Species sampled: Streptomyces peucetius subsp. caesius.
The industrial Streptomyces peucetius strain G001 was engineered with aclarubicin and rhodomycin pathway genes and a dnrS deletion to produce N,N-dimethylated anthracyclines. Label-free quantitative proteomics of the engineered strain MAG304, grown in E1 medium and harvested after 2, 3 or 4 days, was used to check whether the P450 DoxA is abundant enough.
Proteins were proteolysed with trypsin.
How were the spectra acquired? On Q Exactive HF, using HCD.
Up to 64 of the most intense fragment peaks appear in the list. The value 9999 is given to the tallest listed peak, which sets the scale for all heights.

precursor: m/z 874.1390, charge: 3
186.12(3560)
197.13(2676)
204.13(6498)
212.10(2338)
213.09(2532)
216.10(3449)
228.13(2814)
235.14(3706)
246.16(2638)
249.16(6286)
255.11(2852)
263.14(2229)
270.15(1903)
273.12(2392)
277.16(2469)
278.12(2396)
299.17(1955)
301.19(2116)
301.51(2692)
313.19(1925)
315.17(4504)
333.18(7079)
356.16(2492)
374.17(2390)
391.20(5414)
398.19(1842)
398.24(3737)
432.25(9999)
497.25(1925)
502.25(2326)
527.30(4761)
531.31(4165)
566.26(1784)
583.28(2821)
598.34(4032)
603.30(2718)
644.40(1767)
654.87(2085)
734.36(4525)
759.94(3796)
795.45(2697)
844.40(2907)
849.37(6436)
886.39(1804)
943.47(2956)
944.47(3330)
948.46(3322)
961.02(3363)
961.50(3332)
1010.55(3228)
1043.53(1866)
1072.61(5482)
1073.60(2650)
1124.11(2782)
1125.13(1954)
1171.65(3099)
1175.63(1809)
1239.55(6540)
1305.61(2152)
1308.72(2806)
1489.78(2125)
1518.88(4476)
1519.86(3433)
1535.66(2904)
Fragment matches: 204.13 is y1 +K[+57.0215], 333.18 is y2 +E, 432.25 is y3 +V, 531.31 is y4 +V, 644.40 is y5 +L, 1072.61 is y9, 1171.65 is y10 +V, 1308.72 is y11 +H, 654.87 is y11^2+, 1518.88 is y13 +PI, 759.94 is y13^2+, 795.45 is y14^2+ +A, 961.02 is y17^2+ +TTE, 1010.55 is y18^2+ +V, 1124.11 is y21^2+ +GGI, 273.12 is b3 +GSQ, 374.17 is b4 +T, 186.12 is y1-H2O, 315.17 is y2-H2O, 255.11 is b3-H2O, 356.16 is b4-H2O, 583.28 is b7-H2O, 216.10 is internal TGG, 228.13 is internal GGI
Top hit: GSQTGGIVTTEAPIHVSNVQLVVEK[+57.0215] (confidence 0.70)